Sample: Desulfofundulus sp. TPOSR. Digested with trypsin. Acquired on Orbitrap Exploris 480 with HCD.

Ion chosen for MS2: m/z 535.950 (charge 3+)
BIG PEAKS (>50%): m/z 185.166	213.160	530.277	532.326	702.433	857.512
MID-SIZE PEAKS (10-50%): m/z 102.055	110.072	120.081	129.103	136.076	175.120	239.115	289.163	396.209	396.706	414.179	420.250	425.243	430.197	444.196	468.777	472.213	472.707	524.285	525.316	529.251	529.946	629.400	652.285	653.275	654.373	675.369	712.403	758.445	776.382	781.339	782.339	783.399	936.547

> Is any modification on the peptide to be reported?
No, none.

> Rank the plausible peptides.
QQFHEPHGLPIFR - very high

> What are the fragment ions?
102.055 imm(E) | 110.072 imm(H) | 120.081 imm(F) | 175.120 y1 | 239.115 b2-H2O | 414.179 int. FHE | 420.250 y7^2+ | 444.196 b7-NH3^2+ | 468.777 y8^2+ | 472.213 b8-H2O^2+ | 472.707 b8-NH3^2+ | 529.251 b9-NH3^2+ | 529.946 precursor-H2O^3+ | 530.277 precursor-NH3^3+ | 532.326 y4 | 652.285 b5-H2O | 653.275 b5-NH3 | 675.369 y11^2+ | 702.433 y6 | 936.547 y8

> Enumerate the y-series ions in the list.
y1, y4, y6, y7, y8 and y11.

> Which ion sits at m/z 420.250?
The ion y7^2+ gives the peak at m/z 420.250; it corresponds to the last 7 residues (HGLPIFR), charge 2+.

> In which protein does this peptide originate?
Phosphoribosylformylglycinamidine synthase subunit PurQ (purQ, A0A1M6J4J2, Desulfofundulus thermosubterraneus), residues 238 to 250.